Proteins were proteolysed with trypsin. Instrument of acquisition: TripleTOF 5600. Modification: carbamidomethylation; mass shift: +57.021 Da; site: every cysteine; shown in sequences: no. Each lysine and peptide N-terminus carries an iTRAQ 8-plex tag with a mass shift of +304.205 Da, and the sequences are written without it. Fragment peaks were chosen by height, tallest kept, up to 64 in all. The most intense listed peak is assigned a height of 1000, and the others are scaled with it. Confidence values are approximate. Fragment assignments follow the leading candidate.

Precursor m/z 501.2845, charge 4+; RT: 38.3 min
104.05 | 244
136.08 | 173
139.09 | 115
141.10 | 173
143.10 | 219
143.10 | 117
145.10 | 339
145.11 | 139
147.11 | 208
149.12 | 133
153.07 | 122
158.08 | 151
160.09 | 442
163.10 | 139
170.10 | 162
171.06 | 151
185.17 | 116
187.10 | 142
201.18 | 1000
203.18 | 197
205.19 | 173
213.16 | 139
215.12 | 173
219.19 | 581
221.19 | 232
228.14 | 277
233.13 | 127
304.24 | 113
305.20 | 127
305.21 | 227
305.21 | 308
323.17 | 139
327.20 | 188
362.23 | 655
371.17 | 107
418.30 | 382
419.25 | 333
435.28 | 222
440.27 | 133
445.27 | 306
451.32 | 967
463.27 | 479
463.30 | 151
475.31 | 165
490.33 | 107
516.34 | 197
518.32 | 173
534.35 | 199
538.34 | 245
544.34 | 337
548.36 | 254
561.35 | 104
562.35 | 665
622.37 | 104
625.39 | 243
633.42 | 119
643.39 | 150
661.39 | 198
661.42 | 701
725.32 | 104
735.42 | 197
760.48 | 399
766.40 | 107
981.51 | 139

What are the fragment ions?
| m/z | ion |
|---|---|
| 451.32 | y1+ +K |
| 362.23 | b1+ +G |
| 463.27 | b2+ +T |
| 562.35 | b3+ +V |
| 661.42 | b4+ +V |
| 760.48 | b5+ +V |
| 445.27 | b2-H2O+ |
| 544.34 | b3-H2O+ |
| 534.35 | a3+ |
| 327.20 | internal VLN |
| 104.05 | imm. M |
| 305.21 | tag ion |

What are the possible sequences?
{"GTVVVLNMMQSSK": "almost certain"}

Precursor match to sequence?
Calc. m/z 501.2876, error -6.2 ppm.

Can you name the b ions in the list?
b1, b2, b3, b4 and b5.

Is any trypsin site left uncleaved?
No missed cleavages.

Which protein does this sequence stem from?
Protein unc-45 homolog A (Unc45a, Q99KD5), residues 882 to 894.